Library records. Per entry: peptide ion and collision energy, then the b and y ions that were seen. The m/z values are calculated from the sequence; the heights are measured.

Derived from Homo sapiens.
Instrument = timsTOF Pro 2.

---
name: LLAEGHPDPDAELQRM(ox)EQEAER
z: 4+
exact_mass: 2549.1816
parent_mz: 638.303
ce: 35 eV
ms2:
  653.314: 100  # y10²⁺
  753.354: 79  # y12²⁺
  1062.474: 75  # y18²⁺
  833.415: 67  # b8
  916.908: 65  # y15²⁺
  504.241: 62  # y4
  859.394: 59  # y14²⁺
  375.199: 55  # y3
  623.291: 52  # b12²⁺
  632.300: 52  # y5
  761.342: 51  # y6
  532.743: 50  # y8²⁺
  821.913: 48  # b15²⁺
  1045.495: 46  # b10
  965.434: 41  # y16²⁺
  1088.502: 35  # b19²⁺
  1245.575: 34  # b12
  908.378: 14  # y7

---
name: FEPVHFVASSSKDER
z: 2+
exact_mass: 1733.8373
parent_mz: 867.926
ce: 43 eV
ms2:
  856.435: 100  # b7
  757.367: 90  # b6
  721.348: 85  # y6
  610.298: 79  # b5
  978.485: 73  # y9
  879.417: 68  # y8
  1125.553: 65  # y10
  304.162: 56  # y2
  808.380: 51  # y7
  473.239: 49  # b4
  1262.612: 39  # y11
  419.188: 16  # y3

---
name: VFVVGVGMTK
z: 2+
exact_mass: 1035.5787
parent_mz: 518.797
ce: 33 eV
ms2:
  247.144: 100  # b2
  691.381: 65  # y7
  790.449: 61  # y8
  937.518: 26  # y9
  346.213: 22  # b3

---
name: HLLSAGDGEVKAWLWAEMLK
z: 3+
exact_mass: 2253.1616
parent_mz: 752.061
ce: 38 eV
ms2:
  520.280: 100  # y4
  445.744: 54  # y7²⁺
  591.317: 44  # y5
  638.350: 44  # y10²⁺
  694.352: 39  # b7
  880.416: 33  # b9
  1275.692: 19  # y10
  979.484: 19  # b10
  777.396: 17  # y6

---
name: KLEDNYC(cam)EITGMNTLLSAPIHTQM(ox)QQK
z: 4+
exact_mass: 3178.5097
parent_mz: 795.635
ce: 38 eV
ms2:
  563.787: 100  # y9²⁺
  583.263: 74  # b9²⁺
  458.719: 66  # y7²⁺
  486.256: 62  # b4
  916.431: 56  # y7
  763.362: 51  # b6
  1052.435: 50  # b8
  382.185: 47  # b6²⁺
  957.482: 46  # y17²⁺
  755.906: 43  # y13²⁺
  923.393: 36  # b7
  662.298: 34  # b11²⁺
  1323.589: 31  # b11
  1266.567: 23  # b10

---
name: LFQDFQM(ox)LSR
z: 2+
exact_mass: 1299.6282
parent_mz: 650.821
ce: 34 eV
ms2:
  522.270: 100  # y4
  797.397: 97  # y6
  1040.483: 95  # y8
  261.160: 87  # b2
  375.235: 85  # y3
  651.314: 84  # b5
  912.424: 80  # y7
  650.329: 65  # y5
  1187.551: 57  # y9
  926.408: 48  # b7
  504.245: 46  # b4
  389.218: 43  # b3
  262.151: 5  # y2

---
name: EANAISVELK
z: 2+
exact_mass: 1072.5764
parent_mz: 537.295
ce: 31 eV
ms2:
  315.130: 100  # b3
  759.461: 87  # y7
  488.308: 66  # y4
  688.424: 63  # y6
  873.504: 56  # y8
  386.167: 51  # b4
  575.340: 48  # y5

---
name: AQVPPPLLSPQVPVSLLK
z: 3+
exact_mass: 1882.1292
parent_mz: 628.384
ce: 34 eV
ms2:
  883.561: 100  # y8
  299.171: 81  # b3
  378.255: 73  # y7²⁺
  1067.646: 72  # y10
  792.990: 63  # y15²⁺
  559.381: 56  # y5
  980.614: 50  # y9
  755.503: 44  # y7
  703.414: 38  # b7
  1180.730: 29  # y11
  744.463: 28  # y14²⁺
  656.434: 5  # y6

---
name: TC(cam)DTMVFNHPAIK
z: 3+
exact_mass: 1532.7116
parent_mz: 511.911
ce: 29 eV
ms2:
  428.287: 100  # y4
  826.457: 90  # y7
  528.787: 71  # y9²⁺
  716.839: 63  # y12²⁺
  377.113: 58  # b3
  340.198: 51  # y6²⁺
  565.346: 49  # y5
  609.201: 49  # b5
  708.269: 39  # b6
  331.234: 38  # y3
  925.525: 36  # y8
  478.160: 36  # b4
  1056.566: 36  # y9
  579.310: 35  # y10²⁺
  636.824: 34  # y11²⁺
  1157.614: 25  # y10
  679.389: 20  # y6

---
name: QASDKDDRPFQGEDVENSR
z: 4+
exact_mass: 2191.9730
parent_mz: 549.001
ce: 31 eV
ms2:
  505.237: 100  # y4
  604.305: 61  # y5
  580.770: 53  # b10²⁺
  848.374: 50  # y7
  262.151: 42  # y2
  795.345: 36  # b14²⁺
  376.194: 34  # y3
  719.332: 32  # y6
  639.291: 30  # y11²⁺
  1277.576: 30  # y11
  896.416: 29  # y15²⁺
  323.146: 28  # b6²⁺
  905.396: 28  # y8
  673.310: 24  # b12²⁺
  644.799: 22  # b11²⁺
  916.412: 19  # b8
  645.284: 18  # b6